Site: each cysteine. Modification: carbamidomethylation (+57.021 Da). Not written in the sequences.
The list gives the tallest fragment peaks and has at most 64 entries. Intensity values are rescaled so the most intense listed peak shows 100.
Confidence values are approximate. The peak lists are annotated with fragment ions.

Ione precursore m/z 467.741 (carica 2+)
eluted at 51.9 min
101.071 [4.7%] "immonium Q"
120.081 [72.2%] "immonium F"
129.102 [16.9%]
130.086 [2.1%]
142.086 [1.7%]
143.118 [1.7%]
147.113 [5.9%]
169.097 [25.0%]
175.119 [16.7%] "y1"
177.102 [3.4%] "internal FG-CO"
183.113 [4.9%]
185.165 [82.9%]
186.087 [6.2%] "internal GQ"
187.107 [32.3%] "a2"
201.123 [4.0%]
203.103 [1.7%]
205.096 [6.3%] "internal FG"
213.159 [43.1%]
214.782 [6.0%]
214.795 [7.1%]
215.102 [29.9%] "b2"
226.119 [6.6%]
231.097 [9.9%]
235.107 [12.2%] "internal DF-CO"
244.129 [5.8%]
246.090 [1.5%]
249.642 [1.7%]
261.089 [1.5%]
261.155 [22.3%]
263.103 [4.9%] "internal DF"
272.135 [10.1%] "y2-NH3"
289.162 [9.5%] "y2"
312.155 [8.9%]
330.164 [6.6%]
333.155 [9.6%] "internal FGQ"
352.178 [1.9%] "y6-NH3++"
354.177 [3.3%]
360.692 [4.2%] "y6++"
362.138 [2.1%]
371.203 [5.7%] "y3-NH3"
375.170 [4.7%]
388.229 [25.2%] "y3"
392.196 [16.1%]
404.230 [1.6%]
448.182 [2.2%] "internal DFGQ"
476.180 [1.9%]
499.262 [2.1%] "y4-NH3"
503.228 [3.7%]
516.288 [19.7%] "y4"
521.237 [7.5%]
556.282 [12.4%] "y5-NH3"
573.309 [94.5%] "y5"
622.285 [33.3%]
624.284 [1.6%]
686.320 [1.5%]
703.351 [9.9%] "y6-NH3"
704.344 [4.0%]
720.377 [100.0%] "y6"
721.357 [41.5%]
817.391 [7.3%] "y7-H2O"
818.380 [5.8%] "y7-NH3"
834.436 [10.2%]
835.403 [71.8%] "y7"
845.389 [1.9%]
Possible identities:
1) VDFGQVNR (0.99)
Mods: none; Formula: C40H63N13O13; Share of listed intensity explained: 59%; From protein: Tetrahydrodipicolinate N-succinyltransferase (NAMH_1583, B9L6I2); Measured neutral mass: 933.467 Da; Residues the ladder does not order: none
Likely interfering peptide: VLVTEMNK (2+), giving y1 147.113, b2 213.159, y2 261.155, y3 392.196, y4 521.237, y5 622.285, y6 721.357, y7 834.436

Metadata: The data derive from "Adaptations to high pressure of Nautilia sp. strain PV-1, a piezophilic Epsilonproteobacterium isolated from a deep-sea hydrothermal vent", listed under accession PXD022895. The sample was obtained from Nautilia sp. PV-1. Cells lysed in Laemmli buffer with sonication and urea, SDS-PAGE gel bands trypsin-digested, peptides desalted on a precolumn and separated on a 75 µm nano column; label-free spectral counting on Q Exactive HF with nanoelectrospray. The sample: strain: PV-1; material: cells; genome: NZ_CP026530. Proteolysis was carried out with trypsin. Mass spectrometer: Q Exactive HF.